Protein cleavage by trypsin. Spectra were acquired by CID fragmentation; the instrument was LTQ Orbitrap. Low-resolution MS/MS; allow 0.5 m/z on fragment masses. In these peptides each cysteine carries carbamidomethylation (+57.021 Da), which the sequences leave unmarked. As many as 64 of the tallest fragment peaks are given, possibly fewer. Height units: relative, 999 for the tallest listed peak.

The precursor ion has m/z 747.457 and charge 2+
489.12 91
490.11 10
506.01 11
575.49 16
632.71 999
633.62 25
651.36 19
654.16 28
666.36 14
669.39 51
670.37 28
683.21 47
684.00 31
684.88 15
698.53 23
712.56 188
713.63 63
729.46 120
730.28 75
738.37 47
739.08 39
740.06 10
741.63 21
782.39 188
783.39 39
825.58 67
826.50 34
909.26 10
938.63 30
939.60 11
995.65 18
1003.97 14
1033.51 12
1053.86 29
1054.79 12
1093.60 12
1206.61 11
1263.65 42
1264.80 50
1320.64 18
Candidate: VMPLDILPTLLLR, probability 99%
Modifications: none | Chemical formula: C70H124N16O17S | Monoisotopic mass: 1492.9051 Da | Neutral mass: 1492.899 Da
Annotated peaks:
632.71 y11^2
669.39 b6
670.37 b6 13C
712.56 y6
713.63 y6 13C
782.39 b7
783.39 b7 13C
825.58 y7
826.50 y7 13C
938.63 y8
939.60 y8 13C
1053.86 y9
1054.79 y9 13C
1263.65 y11